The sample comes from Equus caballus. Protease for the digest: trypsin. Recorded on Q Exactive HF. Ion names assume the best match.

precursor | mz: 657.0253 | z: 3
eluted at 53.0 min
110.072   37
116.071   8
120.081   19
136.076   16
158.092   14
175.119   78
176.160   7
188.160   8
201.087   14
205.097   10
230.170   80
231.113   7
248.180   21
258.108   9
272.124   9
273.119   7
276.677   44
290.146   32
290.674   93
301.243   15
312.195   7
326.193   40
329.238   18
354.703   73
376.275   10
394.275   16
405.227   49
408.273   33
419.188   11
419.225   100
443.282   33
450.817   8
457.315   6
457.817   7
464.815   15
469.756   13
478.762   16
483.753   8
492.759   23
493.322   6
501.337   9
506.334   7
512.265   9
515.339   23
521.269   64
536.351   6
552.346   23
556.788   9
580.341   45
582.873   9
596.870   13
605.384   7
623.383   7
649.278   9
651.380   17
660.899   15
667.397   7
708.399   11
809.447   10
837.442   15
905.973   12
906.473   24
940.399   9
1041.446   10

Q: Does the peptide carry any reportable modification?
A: Yes; a TMT 6/10/11-plex tag on the N-terminus and a TMT 6/10/11-plex tag on K2.

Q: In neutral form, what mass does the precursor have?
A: 1968.054 Da, from (m/z − 1.00728) × 3.

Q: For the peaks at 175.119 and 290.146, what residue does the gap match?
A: The peaks are 115.027 apart, matching aspartate (D) with residue mass 115.027.

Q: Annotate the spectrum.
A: y1+ at 175.119; y2+ at 290.146; y3+ at 419.188; y5+ at 649.278; y7+ at 940.399; y8+ at 1041.446; b1+ at 329.238; b3++ at 408.273; b4++ at 464.815; b5++ at 515.339; b6++ at 596.870; b7++ at 660.899; y1-NH3+ at 158.092; y2-NH3+ at 273.119; b5-H2O++ at 506.334; a1+ at 301.243; immonium Y at 136.076; cleaved tag at 230.170

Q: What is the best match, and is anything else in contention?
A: [TMT6plex]-VK[TMT6plex]ELTYQTEEDR
Certainty: almost certain

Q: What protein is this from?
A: Myosin-2 (MYH2, Q8MJV1), residues 1849 to 1860 (other genes whose proteins hold it: 1).

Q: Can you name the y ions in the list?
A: y1, y2, y3, y5, y7 and y8.

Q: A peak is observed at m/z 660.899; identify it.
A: The ion b7++ gives the peak at m/z 660.899; it corresponds to the first 7 residues (VKELTYQ), charge 2+.

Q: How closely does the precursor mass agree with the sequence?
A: The expected m/z is 657.0263, making the error -1.5 ppm.